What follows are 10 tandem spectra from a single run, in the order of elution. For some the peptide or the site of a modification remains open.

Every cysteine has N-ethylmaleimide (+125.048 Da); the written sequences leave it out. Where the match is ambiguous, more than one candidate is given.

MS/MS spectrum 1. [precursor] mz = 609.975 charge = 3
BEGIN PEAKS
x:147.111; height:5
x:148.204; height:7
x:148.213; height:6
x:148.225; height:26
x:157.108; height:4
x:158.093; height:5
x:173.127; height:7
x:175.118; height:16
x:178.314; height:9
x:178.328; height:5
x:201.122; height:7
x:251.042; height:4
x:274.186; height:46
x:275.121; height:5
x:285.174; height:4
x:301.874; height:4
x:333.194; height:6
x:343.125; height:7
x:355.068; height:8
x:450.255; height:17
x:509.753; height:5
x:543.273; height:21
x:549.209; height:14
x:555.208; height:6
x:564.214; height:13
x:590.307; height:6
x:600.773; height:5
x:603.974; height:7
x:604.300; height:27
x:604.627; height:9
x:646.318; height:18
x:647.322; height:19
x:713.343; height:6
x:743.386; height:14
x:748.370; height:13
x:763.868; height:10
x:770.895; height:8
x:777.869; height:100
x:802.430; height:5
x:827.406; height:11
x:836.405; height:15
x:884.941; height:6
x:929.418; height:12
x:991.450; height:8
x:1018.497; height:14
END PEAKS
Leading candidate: RMASPAEADRPTAAEVR (confidence 0.90)
Modifications: none | Molecular formula: C74H126N26O26S | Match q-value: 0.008
Identified fragments: 175.118 (y1), 274.186 (y2), 450.255 (y8++), 770.895 (y15++), 836.405 (y16++), 543.273 (b5), 929.418 (b9), 713.343 (b14++), 777.869 (b15++), 827.406 (b16++), 157.108 (y1-H2O), 158.093 (y1-NH3), 603.974 (parent-H2O+++), 604.300 (parent-NH3+++)

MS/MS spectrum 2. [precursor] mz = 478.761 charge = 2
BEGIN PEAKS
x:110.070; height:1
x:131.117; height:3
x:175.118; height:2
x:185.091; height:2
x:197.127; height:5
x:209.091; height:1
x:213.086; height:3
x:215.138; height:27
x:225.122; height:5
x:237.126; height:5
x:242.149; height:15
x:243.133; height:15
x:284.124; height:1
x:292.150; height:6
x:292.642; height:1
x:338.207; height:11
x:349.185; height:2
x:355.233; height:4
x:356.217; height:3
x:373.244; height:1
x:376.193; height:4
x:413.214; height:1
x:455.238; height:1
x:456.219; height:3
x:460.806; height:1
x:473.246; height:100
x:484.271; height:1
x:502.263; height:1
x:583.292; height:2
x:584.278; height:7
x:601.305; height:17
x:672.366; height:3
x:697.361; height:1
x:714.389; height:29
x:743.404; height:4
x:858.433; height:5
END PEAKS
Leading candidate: EILQPGGSR (confidence 0.95)
Modifications: none | Molecular formula: C40H69N13O14 | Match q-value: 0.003
Identified fragments: 175.118 (y1), 376.193 (y4), 473.246 (y5), 237.126 (y5++), 601.305 (y6), 714.389 (y7), 243.133 (b2), 356.217 (b3), 484.271 (b4), 455.238 (y5-H2O), 456.219 (y5-NH3), 583.292 (y6-H2O), 584.278 (y6-NH3), 292.150 (y6-H2O++), 292.642 (y6-NH3++), 697.361 (y7-NH3), 349.185 (y7-NH3++), 225.122 (b2-H2O), 338.207 (b3-H2O), 215.138 (a2), 242.149 (int. LQ), 355.233 (int. ILQ)

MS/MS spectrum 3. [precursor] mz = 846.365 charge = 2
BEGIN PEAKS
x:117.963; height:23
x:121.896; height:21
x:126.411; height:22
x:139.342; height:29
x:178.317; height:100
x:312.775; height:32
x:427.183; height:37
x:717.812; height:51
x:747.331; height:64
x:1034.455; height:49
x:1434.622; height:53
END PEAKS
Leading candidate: QEPSSETWGADGSQGR (confidence 0.60)
Identified fragments: 747.331 (y8), 1034.455 (y10), 1434.622 (y14), 717.812 (y14++)

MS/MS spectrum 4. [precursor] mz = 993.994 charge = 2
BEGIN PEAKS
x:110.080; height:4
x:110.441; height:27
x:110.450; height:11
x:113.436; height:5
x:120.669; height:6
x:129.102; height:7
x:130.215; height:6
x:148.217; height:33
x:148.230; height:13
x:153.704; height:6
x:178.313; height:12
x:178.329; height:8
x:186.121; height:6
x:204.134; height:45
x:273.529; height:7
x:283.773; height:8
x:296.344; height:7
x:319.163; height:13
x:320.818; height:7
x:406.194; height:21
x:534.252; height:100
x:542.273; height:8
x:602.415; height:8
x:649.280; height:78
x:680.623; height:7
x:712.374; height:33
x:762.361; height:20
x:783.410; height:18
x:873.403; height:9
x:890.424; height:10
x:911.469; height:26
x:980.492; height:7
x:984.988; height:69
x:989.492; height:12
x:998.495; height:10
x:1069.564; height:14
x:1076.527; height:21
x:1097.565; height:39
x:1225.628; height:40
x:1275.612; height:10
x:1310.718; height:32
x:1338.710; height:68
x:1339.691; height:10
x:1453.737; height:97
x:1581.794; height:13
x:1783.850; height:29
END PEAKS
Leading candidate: no peptide assigned

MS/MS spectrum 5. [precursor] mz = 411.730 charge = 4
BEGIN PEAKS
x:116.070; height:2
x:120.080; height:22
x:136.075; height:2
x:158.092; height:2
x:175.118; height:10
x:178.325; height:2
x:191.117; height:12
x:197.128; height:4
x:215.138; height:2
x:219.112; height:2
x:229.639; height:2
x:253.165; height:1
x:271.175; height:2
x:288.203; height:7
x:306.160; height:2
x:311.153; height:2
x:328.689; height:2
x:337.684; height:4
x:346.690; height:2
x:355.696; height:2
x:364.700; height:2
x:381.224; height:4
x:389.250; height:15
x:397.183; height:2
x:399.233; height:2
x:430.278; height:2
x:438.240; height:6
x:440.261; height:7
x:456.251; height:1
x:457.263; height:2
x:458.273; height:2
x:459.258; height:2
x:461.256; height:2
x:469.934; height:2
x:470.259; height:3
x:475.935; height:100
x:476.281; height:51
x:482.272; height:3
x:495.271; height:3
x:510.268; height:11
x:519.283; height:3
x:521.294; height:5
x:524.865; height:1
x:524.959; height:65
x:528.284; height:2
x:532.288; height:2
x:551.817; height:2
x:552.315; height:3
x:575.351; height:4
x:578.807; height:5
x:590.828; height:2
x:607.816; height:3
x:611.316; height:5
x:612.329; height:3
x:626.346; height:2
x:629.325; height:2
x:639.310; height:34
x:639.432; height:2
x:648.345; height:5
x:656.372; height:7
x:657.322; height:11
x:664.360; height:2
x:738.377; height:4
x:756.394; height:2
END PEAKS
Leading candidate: AFIRDQTRPEALAR (confidence 0.95)
Modifications: none | Molecular formula: C71H118N24O21 | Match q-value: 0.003
Identified fragments: 175.118 (y1), 430.278 (y4), 656.372 (y6), 328.689 (y6++), 457.263 (y8++), 521.294 (y9++), 578.807 (y10++), 438.240 (y11+++), 475.935 (y12+++), 524.959 (y13+++), 219.112 (b2), 607.816 (b10++), 158.092 (y1-NH3), 648.345 (y11-NH3++), 191.117 (a2), 532.288 (int. FIRD), 120.080 (F immonium)

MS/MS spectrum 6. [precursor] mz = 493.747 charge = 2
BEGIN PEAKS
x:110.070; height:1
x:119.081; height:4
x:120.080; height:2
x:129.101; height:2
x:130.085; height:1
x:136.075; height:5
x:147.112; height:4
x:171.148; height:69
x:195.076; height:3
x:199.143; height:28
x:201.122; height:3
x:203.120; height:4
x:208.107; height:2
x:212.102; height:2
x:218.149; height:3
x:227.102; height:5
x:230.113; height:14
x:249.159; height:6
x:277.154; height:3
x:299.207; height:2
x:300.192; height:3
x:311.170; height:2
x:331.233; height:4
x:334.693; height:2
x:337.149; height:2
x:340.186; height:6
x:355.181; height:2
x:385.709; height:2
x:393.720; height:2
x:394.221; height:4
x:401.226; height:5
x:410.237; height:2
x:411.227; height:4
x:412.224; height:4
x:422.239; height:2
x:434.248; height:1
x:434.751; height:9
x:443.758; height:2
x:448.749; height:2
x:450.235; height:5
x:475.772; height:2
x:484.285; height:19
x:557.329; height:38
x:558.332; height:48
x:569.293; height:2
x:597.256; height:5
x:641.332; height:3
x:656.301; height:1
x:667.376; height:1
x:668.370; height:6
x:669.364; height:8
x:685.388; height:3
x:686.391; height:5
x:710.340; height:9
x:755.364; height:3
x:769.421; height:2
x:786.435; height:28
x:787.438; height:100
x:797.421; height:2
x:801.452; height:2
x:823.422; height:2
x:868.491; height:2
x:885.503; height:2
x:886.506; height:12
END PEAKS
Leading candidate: YLICGHR (confidence 0.30)
Identified fragments: 597.256 (y4), 710.340 (y5), 823.422 (y6), 277.154 (b2), 249.159 (a2), 110.070 (H immonium), 136.075 (Y immonium)

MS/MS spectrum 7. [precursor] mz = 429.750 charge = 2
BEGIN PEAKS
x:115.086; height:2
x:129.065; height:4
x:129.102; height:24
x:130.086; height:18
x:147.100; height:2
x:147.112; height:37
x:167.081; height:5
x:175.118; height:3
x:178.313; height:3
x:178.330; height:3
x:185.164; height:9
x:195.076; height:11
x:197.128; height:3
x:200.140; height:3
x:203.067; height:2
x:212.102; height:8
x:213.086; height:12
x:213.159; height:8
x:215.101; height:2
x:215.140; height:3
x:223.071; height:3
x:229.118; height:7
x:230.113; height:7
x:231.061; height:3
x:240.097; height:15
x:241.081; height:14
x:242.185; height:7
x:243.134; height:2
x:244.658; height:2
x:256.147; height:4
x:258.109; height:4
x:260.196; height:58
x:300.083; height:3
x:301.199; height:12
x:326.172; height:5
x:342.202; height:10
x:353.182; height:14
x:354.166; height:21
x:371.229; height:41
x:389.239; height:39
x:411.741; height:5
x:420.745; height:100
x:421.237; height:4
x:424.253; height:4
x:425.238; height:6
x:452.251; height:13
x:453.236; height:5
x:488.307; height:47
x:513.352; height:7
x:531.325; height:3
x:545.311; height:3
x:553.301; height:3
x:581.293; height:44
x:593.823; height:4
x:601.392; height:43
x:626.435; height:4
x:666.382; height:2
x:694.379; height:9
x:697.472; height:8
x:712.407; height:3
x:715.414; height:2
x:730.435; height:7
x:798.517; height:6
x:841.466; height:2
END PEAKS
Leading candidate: QEIVELK (confidence 0.50); QELVELK (confidence 0.50)
The sequence fits with Ile and with Leu.
Identified fragments under the best match: 147.112 (y1), 260.196 (y2), 389.239 (y3), 488.307 (y4), 244.658 (y4++), 601.392 (y5), 301.199 (y5++), 730.435 (y6), 258.109 (b2), 129.102 (y1-H2O), 130.086 (y1-NH3), 242.185 (y2-H2O), 371.229 (y3-H2O), 240.097 (b2-H2O), 241.081 (b2-NH3), 353.182 (b3-H2O), 354.166 (b3-NH3), 452.251 (b4-H2O), 453.236 (b4-NH3), 581.293 (b5-H2O), 694.379 (b6-H2O), 230.113 (a2), 420.745 (parent-H2O++), 421.237 (parent-NH3++), 185.164 (int. IV-CO), 213.159 (int. IV), 215.140 (int. EI-CO), 229.118 (int. VE), 243.134 (int. EI), 342.202 (int. EIV)

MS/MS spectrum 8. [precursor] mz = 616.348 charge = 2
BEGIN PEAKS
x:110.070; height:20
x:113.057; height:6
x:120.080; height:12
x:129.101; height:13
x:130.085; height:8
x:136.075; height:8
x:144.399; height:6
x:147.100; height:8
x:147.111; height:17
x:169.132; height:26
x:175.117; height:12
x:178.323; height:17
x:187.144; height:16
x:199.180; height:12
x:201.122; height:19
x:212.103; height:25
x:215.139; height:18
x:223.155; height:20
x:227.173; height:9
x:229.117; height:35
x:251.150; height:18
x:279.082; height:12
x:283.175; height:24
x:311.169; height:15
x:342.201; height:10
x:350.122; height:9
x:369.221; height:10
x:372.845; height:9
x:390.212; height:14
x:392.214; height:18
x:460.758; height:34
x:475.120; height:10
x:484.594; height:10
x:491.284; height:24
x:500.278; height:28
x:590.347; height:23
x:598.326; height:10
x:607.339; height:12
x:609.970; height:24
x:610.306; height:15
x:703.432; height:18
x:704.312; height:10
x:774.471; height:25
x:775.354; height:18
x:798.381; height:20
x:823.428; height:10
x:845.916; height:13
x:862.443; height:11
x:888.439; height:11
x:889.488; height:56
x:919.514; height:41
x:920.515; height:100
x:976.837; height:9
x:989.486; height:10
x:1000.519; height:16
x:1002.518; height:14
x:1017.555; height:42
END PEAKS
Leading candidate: LTQDALVVASSK (confidence 0.99)
Modifications: none | Molecular formula: C53H94N14O19 | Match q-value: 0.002
Identified fragments: 147.111 (y1), 392.214 (y4), 491.284 (y5), 590.347 (y6), 703.432 (y7), 774.471 (y8), 889.488 (y9), 1017.555 (y10), 215.139 (b2), 129.101 (y1-H2O), 130.085 (y1-NH3), 1000.519 (y10-NH3), 500.278 (y10-H2O++), 187.144 (a2), 607.339 (parent-H2O++)

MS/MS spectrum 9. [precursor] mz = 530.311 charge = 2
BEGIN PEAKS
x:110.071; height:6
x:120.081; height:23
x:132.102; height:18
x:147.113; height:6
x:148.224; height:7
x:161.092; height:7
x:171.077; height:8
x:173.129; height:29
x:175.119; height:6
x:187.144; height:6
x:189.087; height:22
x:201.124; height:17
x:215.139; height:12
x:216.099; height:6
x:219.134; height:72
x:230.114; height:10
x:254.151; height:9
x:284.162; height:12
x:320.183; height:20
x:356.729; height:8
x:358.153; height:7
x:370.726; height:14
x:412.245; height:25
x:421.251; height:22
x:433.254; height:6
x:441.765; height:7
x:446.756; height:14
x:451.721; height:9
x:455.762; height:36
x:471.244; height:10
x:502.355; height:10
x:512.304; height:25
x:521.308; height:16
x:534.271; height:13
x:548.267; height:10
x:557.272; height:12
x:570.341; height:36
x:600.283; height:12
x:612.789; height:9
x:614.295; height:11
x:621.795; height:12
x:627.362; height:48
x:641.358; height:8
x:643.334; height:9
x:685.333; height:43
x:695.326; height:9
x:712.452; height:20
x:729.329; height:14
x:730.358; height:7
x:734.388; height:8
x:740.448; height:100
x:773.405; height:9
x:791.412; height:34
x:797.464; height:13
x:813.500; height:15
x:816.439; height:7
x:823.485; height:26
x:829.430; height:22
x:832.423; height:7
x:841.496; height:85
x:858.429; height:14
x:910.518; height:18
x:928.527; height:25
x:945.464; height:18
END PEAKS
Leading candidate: VRGSAVGLTSI (confidence 0.85)
Modifications: none | Molecular formula: C45H82N14O15 | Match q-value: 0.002
Identified fragments: 132.102 (y1), 219.134 (y2), 320.183 (y3), 570.341 (b6), 627.362 (b7), 740.448 (b8), 370.726 (b8++), 841.496 (b9), 421.251 (b9++), 928.527 (b10), 201.124 (y2-H2O), 823.485 (b9-H2O), 412.245 (b9-H2O++), 910.518 (b10-H2O), 455.762 (b10-H2O++), 712.452 (a8), 813.500 (a9), 521.308 (parent-H2O++), 161.092 (int. TS-CO), 171.077 (int. TS-H2O), 187.144 (int. LT-CO), 189.087 (int. TS), 215.139 (int. LT), 216.099 (int. GSA)

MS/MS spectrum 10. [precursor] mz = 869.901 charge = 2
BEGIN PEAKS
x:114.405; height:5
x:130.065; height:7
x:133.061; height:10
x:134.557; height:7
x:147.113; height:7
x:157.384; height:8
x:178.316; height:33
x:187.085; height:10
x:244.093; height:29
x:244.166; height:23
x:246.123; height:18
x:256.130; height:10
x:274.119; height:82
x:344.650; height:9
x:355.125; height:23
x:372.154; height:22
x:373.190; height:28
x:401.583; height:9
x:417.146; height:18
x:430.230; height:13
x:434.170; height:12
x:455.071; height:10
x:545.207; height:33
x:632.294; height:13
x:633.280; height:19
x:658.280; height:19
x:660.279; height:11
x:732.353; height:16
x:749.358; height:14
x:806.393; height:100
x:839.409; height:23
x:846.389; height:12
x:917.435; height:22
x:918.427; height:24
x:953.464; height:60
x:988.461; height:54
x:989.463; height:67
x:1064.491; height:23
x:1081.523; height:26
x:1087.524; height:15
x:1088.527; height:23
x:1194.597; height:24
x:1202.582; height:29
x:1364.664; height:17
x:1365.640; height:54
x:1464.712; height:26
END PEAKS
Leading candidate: [Acetyl]-MDQQLQFPSTSTADK (confidence 0.90)
Modifications: acetylation on the N-terminus | Molecular formula: C73H115N19O28S | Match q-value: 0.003
Identified fragments: 147.113 (y1), 806.393 (y8), 953.464 (y9), 1081.523 (y10), 1194.597 (y11), 417.146 (b3), 545.207 (b4), 658.280 (b5), 1064.491 (y10-NH3), 372.154 (int. DQQ), 373.190 (int. QFP)

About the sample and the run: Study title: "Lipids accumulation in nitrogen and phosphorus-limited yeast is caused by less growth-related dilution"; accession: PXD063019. The study's record names Yarrowia lipolytica and Rhodotorula toruloides. Sample details: strain: IFO0880; material: cells; method: label-free data-dependent acquisition, Orbitrap Fusion Lumos. enzyme=trypsin. MS2 fragmentation method: HCD.